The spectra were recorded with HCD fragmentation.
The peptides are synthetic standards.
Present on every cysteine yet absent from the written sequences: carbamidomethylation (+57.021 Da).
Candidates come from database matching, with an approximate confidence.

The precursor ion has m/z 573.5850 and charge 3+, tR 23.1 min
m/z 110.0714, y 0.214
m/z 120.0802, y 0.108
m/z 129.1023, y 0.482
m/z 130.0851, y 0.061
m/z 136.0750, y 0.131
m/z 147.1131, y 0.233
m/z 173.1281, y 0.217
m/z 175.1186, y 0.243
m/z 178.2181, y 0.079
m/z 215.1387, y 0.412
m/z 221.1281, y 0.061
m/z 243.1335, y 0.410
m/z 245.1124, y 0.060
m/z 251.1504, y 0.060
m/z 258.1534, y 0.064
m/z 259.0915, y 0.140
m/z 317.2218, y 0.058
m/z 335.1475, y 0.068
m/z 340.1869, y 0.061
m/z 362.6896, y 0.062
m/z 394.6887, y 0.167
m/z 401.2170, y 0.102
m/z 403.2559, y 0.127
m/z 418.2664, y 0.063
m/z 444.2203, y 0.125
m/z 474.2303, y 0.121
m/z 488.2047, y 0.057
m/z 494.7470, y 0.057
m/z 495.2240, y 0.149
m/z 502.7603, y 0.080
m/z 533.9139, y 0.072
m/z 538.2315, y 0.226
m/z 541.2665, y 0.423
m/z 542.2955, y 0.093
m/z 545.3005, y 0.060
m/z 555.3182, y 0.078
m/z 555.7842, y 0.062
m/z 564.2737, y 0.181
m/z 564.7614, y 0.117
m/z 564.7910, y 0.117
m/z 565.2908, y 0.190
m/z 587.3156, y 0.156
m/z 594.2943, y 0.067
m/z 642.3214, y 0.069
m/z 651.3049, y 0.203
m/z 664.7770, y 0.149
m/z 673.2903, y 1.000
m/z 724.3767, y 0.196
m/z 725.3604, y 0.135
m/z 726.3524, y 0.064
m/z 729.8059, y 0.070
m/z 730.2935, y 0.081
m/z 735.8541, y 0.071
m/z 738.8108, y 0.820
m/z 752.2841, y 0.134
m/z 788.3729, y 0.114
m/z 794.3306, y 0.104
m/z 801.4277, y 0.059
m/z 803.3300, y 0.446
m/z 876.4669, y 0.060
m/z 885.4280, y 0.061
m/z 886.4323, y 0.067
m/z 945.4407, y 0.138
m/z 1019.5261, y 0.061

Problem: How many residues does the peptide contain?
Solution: Number of residues: 13.

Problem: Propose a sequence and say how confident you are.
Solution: LEMPRQPDCQECR [99%]

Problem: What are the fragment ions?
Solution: 175.1186 y1; 215.1387 a2; 243.1335 b2; 335.1475 y2; 594.2943 internal-PRQPD; 664.7770 y10-NH3^2+; 673.2903 y10^2+; 729.8059 y11-H2O^2+; 730.2935 y11-NH3^2+; 738.8108 y11^2+; 752.2841 y5; 794.3306 y12-H2O^2+; 803.3300 y12^2+

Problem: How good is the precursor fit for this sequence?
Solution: The expected m/z is 573.5851, making the error -0.2 ppm.

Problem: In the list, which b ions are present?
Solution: b2.

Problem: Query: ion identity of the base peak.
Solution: The ion at m/z 673.2903 is y10^2+, corresponding to the last 10 residues (PRQPDCQECR), charge 2+.